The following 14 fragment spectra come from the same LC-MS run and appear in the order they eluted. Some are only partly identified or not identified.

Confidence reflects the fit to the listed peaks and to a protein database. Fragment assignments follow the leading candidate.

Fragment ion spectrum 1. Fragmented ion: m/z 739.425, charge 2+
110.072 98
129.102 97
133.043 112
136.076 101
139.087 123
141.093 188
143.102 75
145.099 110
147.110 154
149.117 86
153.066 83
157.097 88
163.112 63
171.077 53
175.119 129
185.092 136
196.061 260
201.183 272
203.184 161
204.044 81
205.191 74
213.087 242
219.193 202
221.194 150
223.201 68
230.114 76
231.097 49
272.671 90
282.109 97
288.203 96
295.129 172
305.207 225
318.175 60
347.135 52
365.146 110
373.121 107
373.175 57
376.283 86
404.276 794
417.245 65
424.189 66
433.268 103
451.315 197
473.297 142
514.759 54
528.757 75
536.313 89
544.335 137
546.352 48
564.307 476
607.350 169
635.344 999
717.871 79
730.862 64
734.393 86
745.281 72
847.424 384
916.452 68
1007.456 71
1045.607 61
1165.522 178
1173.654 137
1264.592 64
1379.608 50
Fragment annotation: 175.119 [y(1)], 288.203 [y(2)], 417.245 [y(3)], 1045.607 [y(9)], 433.268 [b(1)], 546.352 [b(2)]
Candidate peptides:
1. [+304.2054]-QLVVTTDEIR [0.50]

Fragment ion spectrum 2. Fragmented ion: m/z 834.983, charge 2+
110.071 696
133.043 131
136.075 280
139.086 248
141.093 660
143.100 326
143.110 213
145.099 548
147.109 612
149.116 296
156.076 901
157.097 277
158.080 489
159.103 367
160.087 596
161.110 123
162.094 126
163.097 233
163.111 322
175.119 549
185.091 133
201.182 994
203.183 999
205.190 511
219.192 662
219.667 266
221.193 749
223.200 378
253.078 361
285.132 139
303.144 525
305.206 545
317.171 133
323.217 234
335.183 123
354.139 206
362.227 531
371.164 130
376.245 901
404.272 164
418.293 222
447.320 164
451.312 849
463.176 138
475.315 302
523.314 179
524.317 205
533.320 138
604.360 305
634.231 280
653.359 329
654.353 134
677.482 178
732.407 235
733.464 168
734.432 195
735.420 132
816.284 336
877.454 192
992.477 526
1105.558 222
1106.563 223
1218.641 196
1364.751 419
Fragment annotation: 451.312 [y(1)], 677.482 [y(3)], 362.227 [b(1)], 475.315 [b(2)], 604.360 [b(3)], 877.454 [b(6)], 992.477 [b(7)], 1105.558 [b(8)], 1218.641 [b(9)], 447.320 [a(2)], 1106.563 [b(8) 13C]
Candidate peptides:
1. [+304.2054]-GLEGTDDLIK[+304.2054] [0.99]
Bond coverage: 7 of 9
Residues whose order the peaks leave open: G4-D6

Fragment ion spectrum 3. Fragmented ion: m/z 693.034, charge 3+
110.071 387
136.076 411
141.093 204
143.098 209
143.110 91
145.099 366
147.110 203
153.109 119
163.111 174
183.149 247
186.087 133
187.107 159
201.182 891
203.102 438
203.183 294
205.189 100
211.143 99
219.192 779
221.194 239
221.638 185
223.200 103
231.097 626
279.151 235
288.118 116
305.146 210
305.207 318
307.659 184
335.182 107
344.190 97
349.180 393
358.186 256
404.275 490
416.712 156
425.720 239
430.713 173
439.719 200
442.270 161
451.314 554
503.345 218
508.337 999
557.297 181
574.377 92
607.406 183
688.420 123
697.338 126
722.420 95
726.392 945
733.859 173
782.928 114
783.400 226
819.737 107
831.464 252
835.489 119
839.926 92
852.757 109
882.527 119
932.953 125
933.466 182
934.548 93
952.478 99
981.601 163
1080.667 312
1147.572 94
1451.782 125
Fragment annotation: 451.314 [y(1)], 1451.782 [y(9)], 726.392 [y(9) 2+], 782.928 [y(10) 2+], 831.464 [y(11) 2+], 231.097 [b(2)], 288.118 [b(3)], 203.102 [a(2)]
Candidate peptides:
1. TEGQPLPEFNDELRK[+304.2054] [0.85]
Bond coverage: 6 of 14
Residues whose order the peaks leave open: T1-E2, P7-R14

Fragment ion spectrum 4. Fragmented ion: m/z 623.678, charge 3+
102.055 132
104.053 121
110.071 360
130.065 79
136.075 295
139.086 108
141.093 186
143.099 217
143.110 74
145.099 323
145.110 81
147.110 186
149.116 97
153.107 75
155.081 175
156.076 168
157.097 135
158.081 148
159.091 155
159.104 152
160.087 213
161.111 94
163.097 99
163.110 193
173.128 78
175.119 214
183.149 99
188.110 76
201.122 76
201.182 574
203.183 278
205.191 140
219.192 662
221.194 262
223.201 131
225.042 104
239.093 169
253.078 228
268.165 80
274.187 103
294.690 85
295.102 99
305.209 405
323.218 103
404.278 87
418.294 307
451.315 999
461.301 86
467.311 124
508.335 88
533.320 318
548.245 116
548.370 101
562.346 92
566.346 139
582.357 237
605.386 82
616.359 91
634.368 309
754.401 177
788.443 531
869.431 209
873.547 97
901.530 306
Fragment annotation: 451.315 [y(1)], 582.357 [y(2)], 754.401 [y(4)], 869.431 [y(5)], 418.294 [b(1)], 533.320 [b(2)], 634.368 [b(3)], 788.443 [b(5)], 901.530 [b(6)], 616.359 [b(3)-H2O], 268.165 [internal PGL], 104.053 [immonium M], 305.209 [whole tag]
Candidate peptides:
1. [+304.2054]-IDTPGLVDGDMK[+304.2054] [0.99]
Bond coverage: 9 of 11
Residues whose order the peaks leave open: P4-G5, G9-D10

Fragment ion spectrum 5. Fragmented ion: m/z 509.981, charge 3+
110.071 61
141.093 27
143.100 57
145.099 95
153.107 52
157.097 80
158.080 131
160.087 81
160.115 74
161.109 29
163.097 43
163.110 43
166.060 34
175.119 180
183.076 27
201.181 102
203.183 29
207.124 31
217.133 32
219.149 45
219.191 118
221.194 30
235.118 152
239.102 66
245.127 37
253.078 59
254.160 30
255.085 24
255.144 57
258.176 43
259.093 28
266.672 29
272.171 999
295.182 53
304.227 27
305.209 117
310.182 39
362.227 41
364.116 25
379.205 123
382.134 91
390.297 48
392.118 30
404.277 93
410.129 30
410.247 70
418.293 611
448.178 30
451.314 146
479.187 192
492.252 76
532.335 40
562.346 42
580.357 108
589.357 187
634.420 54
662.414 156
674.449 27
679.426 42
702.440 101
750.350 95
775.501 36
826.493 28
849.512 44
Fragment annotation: 451.314 [y(1)], 580.357 [y(2)], 679.426 [y(3)], 826.493 [y(4)], 404.277 [b(1)], 532.335 [b(2)], 589.357 [b(3)], 702.440 [b(4)], 849.512 [b(5)], 562.346 [y(2)-H2O], 674.449 [a(4)], 305.209 [whole tag]
Candidate peptides:
1. [+304.2054]-VQGIFVEK[+304.2054] [0.99]
Bond coverage: 7 of 7
Residues whose order the peaks leave open: none

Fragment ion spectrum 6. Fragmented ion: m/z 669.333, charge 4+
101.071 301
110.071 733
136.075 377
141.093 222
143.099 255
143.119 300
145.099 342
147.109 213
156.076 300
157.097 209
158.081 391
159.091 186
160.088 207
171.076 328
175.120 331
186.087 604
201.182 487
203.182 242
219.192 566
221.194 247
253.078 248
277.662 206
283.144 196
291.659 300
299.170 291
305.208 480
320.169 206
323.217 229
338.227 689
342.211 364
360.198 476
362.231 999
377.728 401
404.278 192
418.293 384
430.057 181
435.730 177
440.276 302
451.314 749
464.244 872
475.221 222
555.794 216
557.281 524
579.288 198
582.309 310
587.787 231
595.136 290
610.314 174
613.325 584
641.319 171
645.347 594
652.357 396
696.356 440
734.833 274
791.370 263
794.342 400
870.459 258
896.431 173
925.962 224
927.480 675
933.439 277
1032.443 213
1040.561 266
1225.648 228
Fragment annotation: 175.120 [y(1)], 360.198 [y(3)], 475.221 [y(4)], 794.342 [y(7)], 1032.443 [y(9)], 734.833 [y(13) 2+], 791.370 [y(14) 2+], 933.439 [y(17) 2+], 582.309 [b(2)], 696.356 [b(4)], 896.431 [y(16)-NH3 2+], 299.170 [internal IGQ], 101.071 [immonium Q], 110.071 [immonium H], 136.075 [immonium Y]
Candidate peptides:
1. [+304.2054]-NYGGIGQVIGHEITHGFDDQGR [0.90]
Bond coverage: 10 of 21
Residues whose order the peaks leave open: N1-Y2, G6-V8, G10-I13, T14-H15, G16-D18, Q20-G21

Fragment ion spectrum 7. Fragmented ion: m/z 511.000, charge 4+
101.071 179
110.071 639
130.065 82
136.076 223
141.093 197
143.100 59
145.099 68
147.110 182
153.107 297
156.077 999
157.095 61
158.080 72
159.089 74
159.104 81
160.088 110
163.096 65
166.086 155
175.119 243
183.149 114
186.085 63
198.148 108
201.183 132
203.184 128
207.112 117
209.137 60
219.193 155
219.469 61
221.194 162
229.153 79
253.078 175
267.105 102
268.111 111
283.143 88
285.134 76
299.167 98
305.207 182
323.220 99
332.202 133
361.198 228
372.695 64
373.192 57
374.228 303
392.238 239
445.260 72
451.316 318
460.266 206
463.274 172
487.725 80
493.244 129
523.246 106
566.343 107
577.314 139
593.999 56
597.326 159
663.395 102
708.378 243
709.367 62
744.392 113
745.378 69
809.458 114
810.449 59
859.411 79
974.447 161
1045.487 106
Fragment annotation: 175.119 [y(1)], 361.198 [y(2)], 460.266 [y(3)], 597.326 [y(4)], 299.167 [y(4) 2+], 744.392 [y(5)], 372.695 [y(5) 2+], 859.411 [y(6)], 974.447 [y(7)], 487.725 [y(7) 2+], 1045.487 [y(8)], 523.246 [y(8) 2+], 392.238 [b(1)], 463.274 [b(2)], 577.314 [b(3)], 745.378 [b(5)-NH3], 101.071 [immonium Q], 110.071 [immonium H], 159.089 [immonium W]
Candidate peptides:
1. [+304.2054]-SANQGSFADDFHVWR [0.99]
Bond coverage: 11 of 14
Residues whose order the peaks leave open: Q4-F7

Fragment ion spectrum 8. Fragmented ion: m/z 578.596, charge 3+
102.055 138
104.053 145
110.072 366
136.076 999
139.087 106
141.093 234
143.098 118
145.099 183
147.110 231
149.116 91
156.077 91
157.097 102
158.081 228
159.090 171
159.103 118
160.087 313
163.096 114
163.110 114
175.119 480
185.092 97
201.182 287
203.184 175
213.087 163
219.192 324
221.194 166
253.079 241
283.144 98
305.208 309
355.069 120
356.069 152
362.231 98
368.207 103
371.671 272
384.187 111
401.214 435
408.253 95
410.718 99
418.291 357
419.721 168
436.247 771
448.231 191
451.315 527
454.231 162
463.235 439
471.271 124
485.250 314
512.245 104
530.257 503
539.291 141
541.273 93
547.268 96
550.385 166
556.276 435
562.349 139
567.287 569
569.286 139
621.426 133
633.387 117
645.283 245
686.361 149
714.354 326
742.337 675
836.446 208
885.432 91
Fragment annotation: 175.119 [y(1)], 401.214 [y(3)], 530.257 [y(4)], 645.283 [y(5)], 742.337 [y(6)], 371.671 [y(6) 2+], 714.354 [b(3)], 384.187 [y(3)-NH3], 512.245 [y(4)-H2O], 686.361 [a(3)], 102.055 [immonium E], 104.053 [immonium M], 136.076 [immonium Y]
Candidate peptides:
1. [+304.2054]-MMFYDPDEPER [0.99]
Bond coverage: 6 of 10
Residues whose order the peaks leave open: M1-F3, Y4-D5, P9-E10

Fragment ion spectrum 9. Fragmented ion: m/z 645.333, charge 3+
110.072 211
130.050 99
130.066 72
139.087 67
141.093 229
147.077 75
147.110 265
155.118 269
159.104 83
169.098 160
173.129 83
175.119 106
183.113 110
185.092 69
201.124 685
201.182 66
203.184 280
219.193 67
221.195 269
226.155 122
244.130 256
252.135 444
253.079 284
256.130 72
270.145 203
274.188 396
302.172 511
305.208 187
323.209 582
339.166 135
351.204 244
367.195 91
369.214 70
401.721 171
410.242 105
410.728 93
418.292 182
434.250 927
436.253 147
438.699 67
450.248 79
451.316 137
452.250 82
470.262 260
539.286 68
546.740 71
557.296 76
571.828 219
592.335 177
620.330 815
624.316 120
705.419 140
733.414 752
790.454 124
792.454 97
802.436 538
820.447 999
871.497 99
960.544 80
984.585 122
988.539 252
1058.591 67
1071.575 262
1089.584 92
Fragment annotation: 175.119 [y(1)], 274.188 [y(2)], 1058.591 [y(9)], 436.253 [b(1)], 624.316 [b(3)], 438.699 [b(5) 2+], 546.740 [b(7) 2+], 110.072 [immonium H]
Candidate peptides:
1. [+304.2054]-MMGHN[+0.9840]SELNIIDVR [0.25]

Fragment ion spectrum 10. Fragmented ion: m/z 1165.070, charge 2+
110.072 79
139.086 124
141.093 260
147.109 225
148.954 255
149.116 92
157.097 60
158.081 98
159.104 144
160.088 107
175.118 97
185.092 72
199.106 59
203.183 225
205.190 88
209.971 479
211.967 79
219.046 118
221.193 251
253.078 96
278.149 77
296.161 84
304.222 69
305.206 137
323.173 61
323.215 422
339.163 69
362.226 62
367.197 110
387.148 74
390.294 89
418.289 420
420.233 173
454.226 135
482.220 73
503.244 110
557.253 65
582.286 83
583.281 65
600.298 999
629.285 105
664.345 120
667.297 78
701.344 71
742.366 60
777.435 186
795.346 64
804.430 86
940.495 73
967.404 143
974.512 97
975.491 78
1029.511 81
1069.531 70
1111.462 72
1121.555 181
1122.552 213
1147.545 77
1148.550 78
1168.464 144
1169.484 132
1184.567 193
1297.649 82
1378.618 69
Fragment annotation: 503.244 [y(5)], 600.298 [y(6)], 701.344 [y(7)], 362.226 [b(1)], 664.345 [b(4)], 777.435 [b(5)], 940.495 [b(6)], 1069.531 [b(7)], 1184.567 [b(8)], 1297.649 [b(9)], 582.286 [y(6)-H2O], 278.149 [internal TPP-H2O], 296.161 [internal TPP], 367.197 [internal PPTA], 454.226 [internal PPTAS]
Candidate peptides:
1. [+304.2054]-GSNTIYEDITTETPPTASQ [0.99]
Bond coverage: 10 of 18
Residues whose order the peaks leave open: S2-T4, T10-E12, P15-Q19

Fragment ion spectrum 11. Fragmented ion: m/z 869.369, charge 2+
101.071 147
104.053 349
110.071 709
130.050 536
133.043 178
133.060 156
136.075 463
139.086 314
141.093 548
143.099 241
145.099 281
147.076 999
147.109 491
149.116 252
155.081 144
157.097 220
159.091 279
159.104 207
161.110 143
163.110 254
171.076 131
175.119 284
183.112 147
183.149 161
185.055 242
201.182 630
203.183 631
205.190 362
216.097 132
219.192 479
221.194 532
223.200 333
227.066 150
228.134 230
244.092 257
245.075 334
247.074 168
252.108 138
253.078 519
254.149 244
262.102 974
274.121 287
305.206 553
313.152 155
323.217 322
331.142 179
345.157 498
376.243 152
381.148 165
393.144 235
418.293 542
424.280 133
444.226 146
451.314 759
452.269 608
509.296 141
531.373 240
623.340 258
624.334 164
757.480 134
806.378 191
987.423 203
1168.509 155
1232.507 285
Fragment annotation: 147.076 [y(1)], 262.102 [y(2)], 393.144 [y(3)], 452.269 [b(1)], 509.296 [b(2)], 623.340 [b(3)], 987.423 [b(6)], 1232.507 [b(9)], 130.050 [y(1)-NH3], 244.092 [y(2)-H2O], 245.075 [y(2)-NH3], 1168.509 [b(9)-CH4SO], 424.280 [a(1)], 228.134 [internal GGL], 101.071 [immonium Q], 104.053 [immonium M], 133.043 [immonium C(cam)]
Candidate peptides:
1. [+304.2054]-FGNM[+15.9949]GC[+57.0215]MGGLMDQ [0.98]
Bond coverage: 8 of 12
Residues whose order the peaks leave open: M4-C6, M7-G9

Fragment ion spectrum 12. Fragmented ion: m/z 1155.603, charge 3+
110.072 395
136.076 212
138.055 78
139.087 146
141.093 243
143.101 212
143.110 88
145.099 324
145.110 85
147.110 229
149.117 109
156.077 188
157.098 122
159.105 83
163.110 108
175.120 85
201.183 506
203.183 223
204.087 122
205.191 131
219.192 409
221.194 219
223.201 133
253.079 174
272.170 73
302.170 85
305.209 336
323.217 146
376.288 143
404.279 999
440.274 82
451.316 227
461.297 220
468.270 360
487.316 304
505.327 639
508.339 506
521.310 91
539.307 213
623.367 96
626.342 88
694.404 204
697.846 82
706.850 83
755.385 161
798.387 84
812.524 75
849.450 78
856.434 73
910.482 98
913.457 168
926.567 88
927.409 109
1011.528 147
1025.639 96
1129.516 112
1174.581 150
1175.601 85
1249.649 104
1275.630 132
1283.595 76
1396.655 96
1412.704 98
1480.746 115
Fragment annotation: 451.316 [y(1)], 508.339 [y(2)], 623.367 [y(3)], 694.404 [y(4)], 910.482 [y(6)], 1011.528 [y(7)], 1174.581 [y(8)], 1275.630 [y(9)], 1412.704 [y(10)], 706.850 [y(10) 2+], 856.434 [y(13) 2+], 1480.746 [y(26) 2+], 404.279 [b(1)], 505.327 [b(2)], 812.524 [b(5)], 926.567 [b(7)], 1025.639 [b(8)], 697.846 [y(10)-H2O 2+], 487.316 [b(2)-H2O], 376.288 [a(1)], 157.098 [internal GV], 521.310 [internal PPLGGV], 110.072 [immonium H], 136.076 [immonium Y]
Candidate peptides:
1. [+304.2054]-VTPPLGGVTINVEGN[+0.9840]GEIHTYTTDADGK[+304.2054] [0.75]
2. [+304.2054]-VTPPLGGVTIN[+0.9840]VEGNGEIHTYTTDADGK[+304.2054] [0.15]
These differ only in where the modification sits.

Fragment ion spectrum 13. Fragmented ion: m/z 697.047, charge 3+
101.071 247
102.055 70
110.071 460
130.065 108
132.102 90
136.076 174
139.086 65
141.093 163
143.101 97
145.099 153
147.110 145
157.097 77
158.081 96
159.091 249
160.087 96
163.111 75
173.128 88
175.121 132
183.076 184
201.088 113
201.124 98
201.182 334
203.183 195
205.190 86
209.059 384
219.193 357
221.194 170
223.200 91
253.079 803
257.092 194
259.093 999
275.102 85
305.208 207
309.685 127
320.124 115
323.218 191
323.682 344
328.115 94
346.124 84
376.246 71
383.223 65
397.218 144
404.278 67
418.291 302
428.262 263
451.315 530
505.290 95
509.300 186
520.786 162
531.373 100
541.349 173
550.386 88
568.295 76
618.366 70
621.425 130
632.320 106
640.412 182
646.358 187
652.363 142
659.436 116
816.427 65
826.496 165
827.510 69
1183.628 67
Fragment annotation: 175.121 [y(1)], 428.262 [y(4)], 541.349 [y(5)], 640.412 [y(6)], 826.496 [y(7)], 1183.628 [y(10)], 509.300 [b(2)], 646.358 [b(3)], 323.682 [b(3) 2+], 397.218 [b(4) 2+], 568.295 [b(7) 2+], 632.320 [b(8) 2+], 618.366 [a(3)], 101.071 [immonium Q], 110.071 [immonium H], 159.091 [immonium W]
Candidate peptides:
1. [+304.2054]-FGHFIN[+0.9840]NQWVLPVGR [0.50]
2. [+304.2054]-FGHFINN[+0.9840]QWVLPVGR [0.50]
These differ only in where the modification sits.

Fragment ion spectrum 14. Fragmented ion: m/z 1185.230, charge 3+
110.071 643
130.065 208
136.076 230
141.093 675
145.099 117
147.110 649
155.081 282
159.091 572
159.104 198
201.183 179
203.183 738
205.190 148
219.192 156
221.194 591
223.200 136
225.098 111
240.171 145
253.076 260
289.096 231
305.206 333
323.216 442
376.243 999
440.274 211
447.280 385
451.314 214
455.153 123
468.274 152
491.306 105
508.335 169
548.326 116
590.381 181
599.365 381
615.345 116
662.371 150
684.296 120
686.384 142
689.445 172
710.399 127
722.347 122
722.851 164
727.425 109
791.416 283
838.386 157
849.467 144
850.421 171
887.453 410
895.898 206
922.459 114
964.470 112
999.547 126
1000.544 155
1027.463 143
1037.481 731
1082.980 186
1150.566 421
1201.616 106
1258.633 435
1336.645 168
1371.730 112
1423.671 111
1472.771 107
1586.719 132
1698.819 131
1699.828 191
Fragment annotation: 722.347 [y(13) 2+], 1698.819 [y(16)], 468.274 [b(1)], 615.345 [b(2)], 686.384 [b(3)], 964.470 [b(5)], 440.274 [a(1)], 136.076 [immonium Y], 722.851 [y(13) 2+ 13C], 1699.828 [y(16) 13C]
Candidate peptides:
1. [+304.2054]-YFAYDC[+57.0215]NEAFPGIPTGPPSAINDVVC[+57.0215]ESR at M+3 [0.60]

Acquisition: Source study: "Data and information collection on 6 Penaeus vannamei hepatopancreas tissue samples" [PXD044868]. The origin of the sample is Penaeus vannamei. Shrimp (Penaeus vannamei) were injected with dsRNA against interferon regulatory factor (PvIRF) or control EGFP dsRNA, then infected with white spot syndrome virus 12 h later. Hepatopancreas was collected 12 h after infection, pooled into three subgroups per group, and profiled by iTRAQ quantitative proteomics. Cleavage enzyme: trypsin. Run on Q Exactive HF.